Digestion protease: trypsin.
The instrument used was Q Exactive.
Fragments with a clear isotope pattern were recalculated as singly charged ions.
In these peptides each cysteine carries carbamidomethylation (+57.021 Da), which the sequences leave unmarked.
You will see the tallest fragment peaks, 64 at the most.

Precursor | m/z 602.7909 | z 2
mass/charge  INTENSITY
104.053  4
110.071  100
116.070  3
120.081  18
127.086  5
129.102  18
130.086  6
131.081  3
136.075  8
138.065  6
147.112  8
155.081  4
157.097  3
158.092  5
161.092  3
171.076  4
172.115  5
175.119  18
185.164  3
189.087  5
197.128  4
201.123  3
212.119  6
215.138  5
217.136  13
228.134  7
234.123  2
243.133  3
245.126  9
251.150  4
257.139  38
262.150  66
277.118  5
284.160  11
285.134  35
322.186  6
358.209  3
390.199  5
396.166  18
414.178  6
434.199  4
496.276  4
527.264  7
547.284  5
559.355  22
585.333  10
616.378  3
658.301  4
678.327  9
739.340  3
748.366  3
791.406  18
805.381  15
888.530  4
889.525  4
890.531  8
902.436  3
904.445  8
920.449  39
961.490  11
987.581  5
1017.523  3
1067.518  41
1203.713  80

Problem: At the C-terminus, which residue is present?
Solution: R = arginine.

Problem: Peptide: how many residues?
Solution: 10 residues.

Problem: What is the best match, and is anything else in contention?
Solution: HFELMIGDSR - 99%

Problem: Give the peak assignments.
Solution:
mz,ion
110.071,H immonium
262.150,y(2)
1067.518,y(9)
920.449,y(8)
257.139,a(2)
285.134,b(2)
791.406,y(7)
120.081,F immonium
396.166,b(3)-H2O
175.119,y(1)
678.327,y(6)
245.126,y(2)-NH3
527.264,b(4)
414.178,b(3)
277.118,int(FE)
390.199,int(FEL)
158.092,y(1)-NH3
215.138,int(EL-CO)
547.284,y(5)
104.053,M immonium
658.301,b(5)
434.199,y(4)
902.436,y(8)-H2O
243.133,int(EL)